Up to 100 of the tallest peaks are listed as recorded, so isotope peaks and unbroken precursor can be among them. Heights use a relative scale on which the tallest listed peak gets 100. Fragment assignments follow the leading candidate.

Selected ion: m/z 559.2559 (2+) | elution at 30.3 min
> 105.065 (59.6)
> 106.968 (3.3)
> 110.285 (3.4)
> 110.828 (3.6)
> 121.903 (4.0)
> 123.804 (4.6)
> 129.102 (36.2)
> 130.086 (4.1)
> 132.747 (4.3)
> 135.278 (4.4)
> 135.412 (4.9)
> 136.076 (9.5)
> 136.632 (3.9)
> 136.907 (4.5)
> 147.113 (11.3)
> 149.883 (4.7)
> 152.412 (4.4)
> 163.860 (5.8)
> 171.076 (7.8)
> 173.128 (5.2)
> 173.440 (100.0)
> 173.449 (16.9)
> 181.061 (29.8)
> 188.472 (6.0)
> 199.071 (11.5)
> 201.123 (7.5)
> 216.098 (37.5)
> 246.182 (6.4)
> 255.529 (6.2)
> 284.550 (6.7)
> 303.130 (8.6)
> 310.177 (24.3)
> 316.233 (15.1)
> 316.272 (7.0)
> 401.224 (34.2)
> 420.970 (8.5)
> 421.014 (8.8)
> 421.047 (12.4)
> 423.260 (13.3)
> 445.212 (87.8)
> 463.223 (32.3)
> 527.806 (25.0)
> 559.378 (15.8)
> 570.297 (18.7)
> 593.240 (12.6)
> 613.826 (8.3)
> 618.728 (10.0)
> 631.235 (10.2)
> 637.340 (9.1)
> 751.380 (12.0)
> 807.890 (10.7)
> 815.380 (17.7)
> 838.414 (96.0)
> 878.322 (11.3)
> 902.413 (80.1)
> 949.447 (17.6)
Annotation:
147.11 y1
310.18 y2
423.26 y3
570.30 y4
815.38 y6
902.41 y7
216.10 b2
303.13 b3
129.10 y1-H2O
130.09 y1-NH3
637.34 y5-CH4SO
751.38 y6-CH4SO
838.41 y7-CH4SO
199.07 b2-NH3
136.08 imm(Y)
Interpretation: SQSNMM[+15.9949]LYK
Probability correct: 95%
Molecular formula: C46H76N12O16S2; Share of listed intensity explained: 38%; Bond coverage: 6 of 8; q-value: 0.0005; From protein: HAUS augmin-like complex subunit 3 (HAUS3, Q68CZ6); Organism: Homo sapiens; Measured neutral mass: 1116.497 Da

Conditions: The analysed material came from Homo sapiens. The peptides were measured without protease digestion. Measurements were performed with Orbitrap Fusion as the instrument.